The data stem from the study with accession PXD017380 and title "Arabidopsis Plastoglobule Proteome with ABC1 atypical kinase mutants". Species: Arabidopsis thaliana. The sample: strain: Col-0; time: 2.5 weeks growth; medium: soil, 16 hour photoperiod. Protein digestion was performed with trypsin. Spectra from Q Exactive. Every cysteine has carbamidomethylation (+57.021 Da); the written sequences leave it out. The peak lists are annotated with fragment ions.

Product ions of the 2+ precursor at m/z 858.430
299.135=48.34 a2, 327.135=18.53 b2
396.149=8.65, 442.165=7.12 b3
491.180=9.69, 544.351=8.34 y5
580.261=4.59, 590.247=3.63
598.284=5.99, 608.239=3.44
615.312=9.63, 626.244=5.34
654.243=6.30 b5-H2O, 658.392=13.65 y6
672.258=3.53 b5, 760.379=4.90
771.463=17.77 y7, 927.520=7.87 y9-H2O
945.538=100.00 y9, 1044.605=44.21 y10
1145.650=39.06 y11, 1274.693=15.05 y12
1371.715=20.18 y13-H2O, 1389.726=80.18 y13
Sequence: YYS(+27.99)ETVSSLNNVLAK (good)
Chemical formula: C76H118N18O27; Intensity explained: 89%; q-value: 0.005; Residues whose order the peaks leave open: N11-K15